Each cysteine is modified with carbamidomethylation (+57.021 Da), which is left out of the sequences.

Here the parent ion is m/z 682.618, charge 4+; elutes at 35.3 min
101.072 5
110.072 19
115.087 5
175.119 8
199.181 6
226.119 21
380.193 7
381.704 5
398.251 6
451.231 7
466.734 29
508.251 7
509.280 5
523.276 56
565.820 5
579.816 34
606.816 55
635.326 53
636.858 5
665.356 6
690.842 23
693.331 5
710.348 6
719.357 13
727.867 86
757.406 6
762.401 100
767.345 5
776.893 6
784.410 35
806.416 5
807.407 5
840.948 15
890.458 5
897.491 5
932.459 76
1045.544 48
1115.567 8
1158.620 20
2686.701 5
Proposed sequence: [Acetyl]-ALRPGNGPEILLGQGPPQQPPQQHR (confidence 90%)
Mods: acetylation on the N-terminus
Calculated monoisotopic mass: 2726.4365 Da
Intensity explained: 65%
Cleavages seen: 11 of 24
Protein: BMP-2-inducible protein kinase (BMP2K, Q9NSY1)
Position in protein: 412-436
Organism: Homo sapiens
Observed mass: 2726.443 Da
Fragment assignments: 101.072: immonium Q, 110.072: immonium H, 175.119: y1, 226.119: int. PQ, 380.193: int. QGPP, 381.704: y6 2+, 451.231: int. PPQQ, 523.276: y14 3+, 606.816: y10 2+, 635.326: y11 2+, 665.356: y5, 690.842: y12-NH3 2+, 719.357: y13-NH3 2+, 727.867: y13 2+, 762.401: y6, 784.410: y14 2+, 840.948: y15 2+, 890.458: y7, 897.491: y16 2+, 1115.567: y9

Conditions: The sample was taken from Homo sapiens. Sample details: strain: U2OS; material: cells; method: Q Exactive HF; fraction: F6. The fragments were produced by HCD.